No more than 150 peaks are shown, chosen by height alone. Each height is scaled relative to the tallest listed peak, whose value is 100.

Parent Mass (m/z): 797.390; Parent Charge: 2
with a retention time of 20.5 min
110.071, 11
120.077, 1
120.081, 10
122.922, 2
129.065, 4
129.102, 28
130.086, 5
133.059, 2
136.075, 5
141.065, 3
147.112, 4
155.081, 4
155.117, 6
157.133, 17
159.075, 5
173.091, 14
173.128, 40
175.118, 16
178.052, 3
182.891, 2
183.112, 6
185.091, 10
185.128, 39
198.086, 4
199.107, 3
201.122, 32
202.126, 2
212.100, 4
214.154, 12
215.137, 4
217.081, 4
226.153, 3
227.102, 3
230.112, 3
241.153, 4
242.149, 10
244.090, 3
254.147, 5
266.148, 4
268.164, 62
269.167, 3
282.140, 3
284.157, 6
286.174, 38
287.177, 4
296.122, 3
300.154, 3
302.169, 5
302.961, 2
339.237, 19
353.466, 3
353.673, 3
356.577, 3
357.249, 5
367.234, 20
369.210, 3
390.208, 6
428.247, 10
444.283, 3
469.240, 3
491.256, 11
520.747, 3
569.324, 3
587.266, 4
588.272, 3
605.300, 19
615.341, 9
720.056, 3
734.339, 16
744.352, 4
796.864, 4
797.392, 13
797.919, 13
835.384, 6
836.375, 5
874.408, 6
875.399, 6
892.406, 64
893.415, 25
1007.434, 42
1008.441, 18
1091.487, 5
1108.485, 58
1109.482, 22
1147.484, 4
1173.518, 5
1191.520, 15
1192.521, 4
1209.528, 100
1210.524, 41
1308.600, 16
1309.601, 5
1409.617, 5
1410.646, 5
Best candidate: LATVTTDGTENTTNR (confident, 99%)
PTMs: none
Monoisotopic mass: 1592.7642 Da
Share of listed intensity explained: 72%
Backbone bonds with an ion: 12 of 14
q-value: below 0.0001
Protein match: E3 ubiquitin-protein ligase (PHATRDRAFT_37731, B7G3L2)
Residues: 786-800
Organism: Phaeodactylum tricornutum
Measured neutral mass: 1592.765 Da
Order not shown by the fragments: L1-A2, T13-N14
Annotated peaks: 141.07: GT-H2O internal, 155.08: AT-H2O internal, 157.13: a2, 159.08: GT internal, 173.09: AT internal, 173.13: TV-CO internal, 175.12: y1, 183.11: TV-H2O internal, 185.13: b2, 201.12: TV internal, 202.13: TV internal 13C, 217.08: TD internal, 244.09: EN internal, 268.16: b3-H2O, 269.17: b3-H2O 13C, 284.16: TVT-H2O internal, 286.17: b3, 287.18: b3 13C, 302.17: TVT internal, 367.23: b4-H2O, 390.21: y3, 491.26: y4, 569.32: b6-H2O, 605.30: y5, 734.34: y6, 835.38: y7, 892.41: y8, 893.42: y8 13C, 1007.43: y9, 1008.44: y9 13C, 1108.49: y10, 1109.48: y10 13C, 1191.52: y11-H2O, 1192.52: y11-H2O 13C, 1209.53: y11, 1210.52: y11 13C, 1308.60: y12, 1309.60: y12 13C

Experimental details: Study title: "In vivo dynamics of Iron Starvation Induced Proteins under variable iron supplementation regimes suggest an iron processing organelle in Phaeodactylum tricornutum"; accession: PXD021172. The sample under study is from Phaeodactylum tricornutum. Sample conditions: material: cells. Digestion of the proteins employed trypsin. Data were collected on Q Exactive Plus.